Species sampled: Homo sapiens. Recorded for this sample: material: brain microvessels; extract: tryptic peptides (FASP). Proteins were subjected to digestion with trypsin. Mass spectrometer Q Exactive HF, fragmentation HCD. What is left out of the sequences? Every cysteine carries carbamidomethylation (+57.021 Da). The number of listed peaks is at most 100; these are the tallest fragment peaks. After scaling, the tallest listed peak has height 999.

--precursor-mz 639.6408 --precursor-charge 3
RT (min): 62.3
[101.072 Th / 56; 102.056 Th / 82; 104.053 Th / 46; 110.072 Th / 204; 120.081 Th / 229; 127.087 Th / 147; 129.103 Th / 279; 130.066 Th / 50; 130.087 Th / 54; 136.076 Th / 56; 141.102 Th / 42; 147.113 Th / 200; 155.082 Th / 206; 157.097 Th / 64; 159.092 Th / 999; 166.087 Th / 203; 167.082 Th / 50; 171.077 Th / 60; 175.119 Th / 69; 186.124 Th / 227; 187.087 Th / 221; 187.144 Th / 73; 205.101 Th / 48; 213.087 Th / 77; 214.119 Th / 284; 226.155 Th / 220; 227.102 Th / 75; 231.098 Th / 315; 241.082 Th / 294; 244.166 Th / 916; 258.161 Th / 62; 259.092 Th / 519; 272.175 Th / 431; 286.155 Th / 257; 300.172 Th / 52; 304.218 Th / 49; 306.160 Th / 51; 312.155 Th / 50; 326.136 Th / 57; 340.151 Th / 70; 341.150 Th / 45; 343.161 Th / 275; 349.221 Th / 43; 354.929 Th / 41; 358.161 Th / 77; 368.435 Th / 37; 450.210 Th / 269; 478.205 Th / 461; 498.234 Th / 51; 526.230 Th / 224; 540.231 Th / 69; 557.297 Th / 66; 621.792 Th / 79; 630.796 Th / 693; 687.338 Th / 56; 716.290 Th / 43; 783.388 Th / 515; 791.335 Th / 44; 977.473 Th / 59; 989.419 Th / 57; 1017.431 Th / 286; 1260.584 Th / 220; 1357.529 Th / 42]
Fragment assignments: y1 +K at 147.113, y2 +P at 244.166, y5 +SPE at 557.297, y7 +PE at 783.388, y9 +GH at 977.473, y12 +PGE at 1260.584, y12 2+ at 630.796, y13 2+ +I at 687.338, b2 +EE at 259.092, b3 +V at 358.161, y1-H2O at 129.103, y1-NH3 at 130.087, y2-H2O at 226.155, y12-H2O 2+ at 621.792, b2-H2O at 241.082, b3-H2O at 340.151, b4-H2O at 526.230, a1 at 102.056, a2 at 231.098, int PG-CO at 127.087, int PG at 155.082, int PE at 227.102, int VW-CO at 258.161, int WI-CO at 272.175, int VW at 286.155, int WI at 300.172, int PGEGH at 478.205, int PESPE at 540.231, imm. H at 110.072, imm. W at 159.092
Sequence: EEVWIPGEGHPESPEPK
Certainty: 99%
Modified residues: none
Chemical formula: C86H125N21O29
Calculated monoisotopic mass: 1915.8952 Da
Precursor mass error: +2.8 ppm
Bond coverage: 9 of 16
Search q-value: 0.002
Protein match: Nestin (NES, P48681)
Position in protein: 1004-1020
Neutral mass: 1915.901 Da
Cleavage: one end was not made by the enzyme
Order taken from the database: P6-E8, G9-H10, P11-E12, S13-E15